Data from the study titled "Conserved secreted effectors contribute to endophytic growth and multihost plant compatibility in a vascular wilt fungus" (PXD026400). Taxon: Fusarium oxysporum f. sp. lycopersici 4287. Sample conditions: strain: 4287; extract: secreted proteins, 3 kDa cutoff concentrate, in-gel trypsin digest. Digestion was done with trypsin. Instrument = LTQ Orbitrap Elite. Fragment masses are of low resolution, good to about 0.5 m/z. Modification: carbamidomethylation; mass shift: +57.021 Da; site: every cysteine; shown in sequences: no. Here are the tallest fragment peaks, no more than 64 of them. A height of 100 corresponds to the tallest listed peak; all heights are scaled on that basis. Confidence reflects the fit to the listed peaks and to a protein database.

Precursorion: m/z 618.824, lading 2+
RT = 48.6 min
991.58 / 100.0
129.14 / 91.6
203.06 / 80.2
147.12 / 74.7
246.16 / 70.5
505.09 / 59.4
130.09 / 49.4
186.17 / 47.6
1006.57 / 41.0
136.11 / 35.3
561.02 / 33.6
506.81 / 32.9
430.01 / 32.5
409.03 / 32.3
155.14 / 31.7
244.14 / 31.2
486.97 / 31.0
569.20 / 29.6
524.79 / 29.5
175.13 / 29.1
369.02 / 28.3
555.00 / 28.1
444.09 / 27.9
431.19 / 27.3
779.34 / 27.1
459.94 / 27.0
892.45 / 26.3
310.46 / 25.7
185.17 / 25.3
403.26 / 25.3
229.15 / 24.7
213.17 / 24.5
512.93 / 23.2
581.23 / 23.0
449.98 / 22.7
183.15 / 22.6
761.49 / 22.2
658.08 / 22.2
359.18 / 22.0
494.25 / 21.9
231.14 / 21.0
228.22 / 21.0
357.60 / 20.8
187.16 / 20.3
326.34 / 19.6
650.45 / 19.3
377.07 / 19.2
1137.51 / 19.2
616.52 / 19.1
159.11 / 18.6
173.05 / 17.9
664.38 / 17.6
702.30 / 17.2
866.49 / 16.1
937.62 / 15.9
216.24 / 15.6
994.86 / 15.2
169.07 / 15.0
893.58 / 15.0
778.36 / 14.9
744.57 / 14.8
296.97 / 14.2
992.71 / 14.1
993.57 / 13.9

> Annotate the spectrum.
y1 +K (147.12) | y2 +V (246.16) | y5 +RFD (664.38) | y6 +D (779.34) | y7 +L (892.45) | y8 +N (1006.57) | y9 +M (1137.51) | b2 +VM (231.14) | b8 (991.58) | y1-18 (129.14) | y2-18 (228.22) | y2-17 (229.15) | b2-18 (213.17) | a2 (203.06) | y7 13C (893.58) | b8 13C (992.71)

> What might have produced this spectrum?
VMNLDRFDVK (firm)